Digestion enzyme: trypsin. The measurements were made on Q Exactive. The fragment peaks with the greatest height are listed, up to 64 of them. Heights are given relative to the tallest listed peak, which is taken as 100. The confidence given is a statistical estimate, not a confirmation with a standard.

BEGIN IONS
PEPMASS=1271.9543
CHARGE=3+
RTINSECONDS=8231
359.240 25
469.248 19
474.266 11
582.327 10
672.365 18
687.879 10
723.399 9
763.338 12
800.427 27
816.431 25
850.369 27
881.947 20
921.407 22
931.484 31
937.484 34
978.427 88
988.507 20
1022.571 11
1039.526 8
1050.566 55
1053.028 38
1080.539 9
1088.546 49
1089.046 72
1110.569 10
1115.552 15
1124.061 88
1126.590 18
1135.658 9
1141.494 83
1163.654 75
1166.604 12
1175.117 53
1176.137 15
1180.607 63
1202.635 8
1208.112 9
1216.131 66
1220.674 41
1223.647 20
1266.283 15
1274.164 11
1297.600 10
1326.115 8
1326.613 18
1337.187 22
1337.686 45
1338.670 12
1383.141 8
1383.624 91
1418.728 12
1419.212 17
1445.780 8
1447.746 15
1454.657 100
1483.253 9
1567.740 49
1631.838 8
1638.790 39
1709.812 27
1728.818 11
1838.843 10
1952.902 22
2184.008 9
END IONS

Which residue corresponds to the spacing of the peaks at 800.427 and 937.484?
Gap of 137.057 observed, consistent with residue mass 137.059 for histidine (H).

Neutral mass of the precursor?
It comes to 3812.841 Da, via (m/z − 1.00728) × 3.

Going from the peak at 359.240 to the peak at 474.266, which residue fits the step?
A difference of 115.026 is observed; it matches aspartate (D), residue mass 115.027.

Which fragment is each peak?
m/z 359.24: y3 +IAR
m/z 474.27: y4 +D
m/z 763.34: y6 +C[+57.0215]E
m/z 850.37: y7 +S
m/z 921.41: y8 +A
m/z 978.43: y9 +G
m/z 1141.49: y10 +Y
m/z 1383.62: y12 +LE
m/z 1454.66: y13 +A
m/z 1567.74: y14 +L
m/z 1638.79: y15 +A
m/z 1709.81: y16 +A
m/z 1838.84: y17 +E
m/z 1952.90: y18 +N
m/z 1297.60: y25++
m/z 1326.12: y26++ +G
m/z 672.37: b6
m/z 800.43: b8 +GA
m/z 937.48: b9 +H
m/z 469.25: b9++
m/z 1050.57: b10 +I
m/z 1163.65: b11 +L
m/z 582.33: b11++
m/z 1220.67: b12 +G
m/z 687.88: b14++ +PG
m/z 1445.78: b15 +A
m/z 723.40: b15++
m/z 1631.84: b17 +GE
m/z 816.43: b17++
m/z 881.95: b18++ +M
m/z 931.48: b19++ +V
m/z 988.51: b20++ +N
m/z 1053.03: b21++ +E
m/z 1088.55: b22++ +A
m/z 1124.06: b23++ +A
m/z 1180.61: b24++ +L
m/z 1216.13: b25++ +A
m/z 1337.19: b27++ +LE
m/z 1418.73: b28++ +Y
m/z 1115.55: b23-NH3++
m/z 1022.57: a10
m/z 1135.66: a11
m/z 1266.28: precursor-NH3+++
m/z 1089.05: b22++ iso1
m/z 1326.61: y26++ iso1
m/z 1337.69: b27++ iso1

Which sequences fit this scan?
STDRVLGAHILGPGAGEMVNEAALALEYGASC[+57.0215]EDIAR
How sure: 0.99

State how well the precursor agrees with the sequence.
Theoretical m/z 1271.9560; mass error -1.3 ppm.

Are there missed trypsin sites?
After R4; 1 in total.

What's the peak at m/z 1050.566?
m/z 1050.566 is due to b10, that is, the first 10 residues (STDRVLGAHI), charge 1+.

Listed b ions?
b6, b8, b9, b10, b11, b12, b14, b15, b17, b18, b19, b20, b21, b22, b23, b24, b25, b27 and b28.